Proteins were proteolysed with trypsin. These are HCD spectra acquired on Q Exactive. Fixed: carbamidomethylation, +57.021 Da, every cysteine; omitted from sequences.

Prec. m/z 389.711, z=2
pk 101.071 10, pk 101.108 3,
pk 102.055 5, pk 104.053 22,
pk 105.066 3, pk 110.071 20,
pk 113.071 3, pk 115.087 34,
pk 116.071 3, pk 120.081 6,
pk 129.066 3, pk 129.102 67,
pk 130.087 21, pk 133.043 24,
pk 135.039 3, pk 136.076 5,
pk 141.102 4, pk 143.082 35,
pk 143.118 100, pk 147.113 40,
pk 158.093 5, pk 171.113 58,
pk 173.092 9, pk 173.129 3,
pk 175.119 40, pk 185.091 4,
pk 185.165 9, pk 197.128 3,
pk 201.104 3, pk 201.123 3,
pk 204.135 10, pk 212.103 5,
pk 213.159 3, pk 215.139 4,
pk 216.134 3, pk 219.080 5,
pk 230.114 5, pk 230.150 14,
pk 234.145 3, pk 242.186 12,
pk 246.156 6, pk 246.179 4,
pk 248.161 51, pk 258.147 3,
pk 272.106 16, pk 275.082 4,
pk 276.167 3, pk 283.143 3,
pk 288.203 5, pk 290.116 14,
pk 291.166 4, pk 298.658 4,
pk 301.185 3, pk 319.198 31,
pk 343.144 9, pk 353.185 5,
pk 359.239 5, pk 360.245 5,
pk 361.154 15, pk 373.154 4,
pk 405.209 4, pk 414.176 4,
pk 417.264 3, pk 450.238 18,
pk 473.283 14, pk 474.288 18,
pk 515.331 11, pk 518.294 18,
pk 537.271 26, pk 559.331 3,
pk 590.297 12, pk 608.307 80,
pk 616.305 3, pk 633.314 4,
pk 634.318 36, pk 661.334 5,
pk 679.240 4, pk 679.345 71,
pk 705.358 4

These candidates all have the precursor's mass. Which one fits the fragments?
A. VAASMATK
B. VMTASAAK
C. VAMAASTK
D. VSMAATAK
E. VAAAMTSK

VAASMATK, candidate A.

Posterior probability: 99%
Labelled peaks: {"a2+": 143.118, "y6+": 608.307, "y7+": 679.345, "y1-H2O+": 129.102, "b2+": 171.113, "y2+": 248.161, "y1+": 147.113, "int. AA": 143.082, "int. AA-CO": 115.087, "y3+": 319.198, "y5+": 537.271, "immonium M": 104.053, "y1-NH3+": 130.087, "y4+": 450.238, "int. ASM-H2O": 272.106, "int. AASM": 361.154, "int. ASM": 290.116, "y2-H2O+": 230.150, "y6-H2O+": 590.297, "int. AT": 173.092, "int. AAS-H2O": 212.103, "int. AAS": 230.114, "y7-H2O+": 661.334, "int. SM": 219.080, "immonium K": 101.108, "y3-H2O+": 301.185}